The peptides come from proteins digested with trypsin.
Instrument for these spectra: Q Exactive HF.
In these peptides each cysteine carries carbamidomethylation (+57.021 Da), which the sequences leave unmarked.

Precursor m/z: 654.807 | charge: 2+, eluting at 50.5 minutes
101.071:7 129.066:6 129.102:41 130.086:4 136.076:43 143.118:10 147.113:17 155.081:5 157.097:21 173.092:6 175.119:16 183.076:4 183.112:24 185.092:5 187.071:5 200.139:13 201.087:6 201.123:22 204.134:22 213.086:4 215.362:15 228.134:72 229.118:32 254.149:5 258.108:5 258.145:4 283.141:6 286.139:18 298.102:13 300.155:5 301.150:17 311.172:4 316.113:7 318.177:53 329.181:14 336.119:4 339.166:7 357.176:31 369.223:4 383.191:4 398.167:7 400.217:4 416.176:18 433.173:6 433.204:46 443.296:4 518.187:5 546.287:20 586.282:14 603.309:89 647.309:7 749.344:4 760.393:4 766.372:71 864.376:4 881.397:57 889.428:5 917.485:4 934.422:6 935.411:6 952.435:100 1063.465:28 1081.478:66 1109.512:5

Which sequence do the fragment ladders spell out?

The precursor at m/z 654.807 with charge 2+ has a neutral mass of 1307.599 Da.

Starting from water plus a proton (19.018), the y series reads from the C-terminus:
y1 147.113: +128.095 = K
y2 204.134: +57.021 = G
y3 318.177: +114.043 = N
y4 433.204: +115.027 = D
y5 546.287: +113.083 = L/I
y6 603.309: +57.022 = G
y7 766.372: +163.063 = Y
y8 881.397: +115.025 = D
y9 952.435: +71.038 = A
y10 1081.478: +129.043 = E
From the last y ion to the intact peptide (MH+): 227.13 = a gap (could be A + R, or L/I + N, or Q + V, in either order)

b fragments, read from the N-terminus, starting with one proton (1.007):
b? 129.066: +128.059 = a gap (could be Q, or A + G, in either order)
b? 228.134: +99.068 = V
b? 357.176: +129.042 = E

Putting the steps together: {128.059}VEADYGLDNGK. This is not a full sequence. L = Leu or Ile.

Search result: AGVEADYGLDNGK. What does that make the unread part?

128.059 Da is AG, whose residues add up to 128.059.
Total: 1307.599 Da calculated, 1307.599 Da from the precursor.

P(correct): 99%
Peak assignments:
- a2, 101.07
- b2, 129.07
- y1-H2O, 129.10
- y1-NH3, 130.09
- Imm-Y, 136.08
- y1, 147.11
- GV internal, 157.10
- EA-CO internal, 173.09
- EA-H2O internal, 183.08
- AD internal, 187.07
- a3, 200.14
- EA internal, 201.09
- VE-CO internal, 201.12
- y2, 204.13
- b3, 228.13
- VE internal, 229.12
- GVE internal, 286.14
- EAD-H2O internal, 298.10
- VEA internal, 300.16
- y3-NH3, 301.15
- EAD internal, 316.11
- y3, 318.18
- a4, 329.18
- DYG internal, 336.12
- b4-H2O, 339.17
- b4, 357.18
- y4-NH3, 416.18
- y4, 433.20
- y5, 546.29
- y6-NH3, 586.28
- y6, 603.31
- y7-NH3, 749.34
- y7, 766.37
- y8-NH3, 864.38
- y8, 881.40
- y9-H2O, 934.42
- y9-NH3, 935.41
- y9, 952.44
- y10-H2O, 1063.47
- y10, 1081.48